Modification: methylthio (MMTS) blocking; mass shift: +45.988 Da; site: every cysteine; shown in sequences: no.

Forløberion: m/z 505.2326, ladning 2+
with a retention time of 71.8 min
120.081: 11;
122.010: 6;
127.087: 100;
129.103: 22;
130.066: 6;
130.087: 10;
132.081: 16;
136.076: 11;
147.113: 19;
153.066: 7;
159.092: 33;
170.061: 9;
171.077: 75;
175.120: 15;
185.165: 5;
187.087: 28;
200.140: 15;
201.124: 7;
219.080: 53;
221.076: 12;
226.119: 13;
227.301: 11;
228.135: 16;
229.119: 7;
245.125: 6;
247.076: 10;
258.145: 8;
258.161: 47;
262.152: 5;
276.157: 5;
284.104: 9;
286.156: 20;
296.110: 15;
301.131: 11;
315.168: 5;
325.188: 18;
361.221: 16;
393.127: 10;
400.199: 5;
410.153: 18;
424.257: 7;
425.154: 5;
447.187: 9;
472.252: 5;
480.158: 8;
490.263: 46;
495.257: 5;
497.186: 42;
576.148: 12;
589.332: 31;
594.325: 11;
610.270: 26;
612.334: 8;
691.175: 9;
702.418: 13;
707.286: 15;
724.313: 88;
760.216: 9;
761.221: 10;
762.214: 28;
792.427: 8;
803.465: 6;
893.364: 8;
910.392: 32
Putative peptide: VWNLSNCK, confident
Mods: only the fixed ones
Formula: C43H68N12O12S2
Calculated mass: 1008.4521 Da
Mass error: -1.4 ppm
Matched intensity: 38%
Bonds covered: 7 of 7
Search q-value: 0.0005
Precursor neutral mass: 1008.451 Da
Order not shown by the fragments: none
Peaks accounted for: 129.10 (y1-18), 130.09 (y1-17), 147.11 (y1), 159.09 (Imm-W), 258.16 (a2), 286.16 (b2), 296.11 (y2), 315.17 (internal NLS), 393.13 (y3-17), 400.20 (b3), 410.15 (y3), 447.19 (y7-17(2+)), 480.16 (y4-17), 497.19 (y4), 610.27 (y5), 707.29 (y6-17), 724.31 (y6), 893.36 (y7-17), 910.39 (y7)

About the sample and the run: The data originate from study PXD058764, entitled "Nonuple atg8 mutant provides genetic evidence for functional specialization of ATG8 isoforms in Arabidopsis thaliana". The sample originates from Arabidopsis thaliana. Experimental condition: strain: Col-0; material: seedlings, 7-day-old; extract: streptavidin pull-down of biotinylated proteins, on-bead trypsin digest. The digesting enzyme was trypsin. Spectra from Orbitrap Exploris 480, fragmentation method HCD.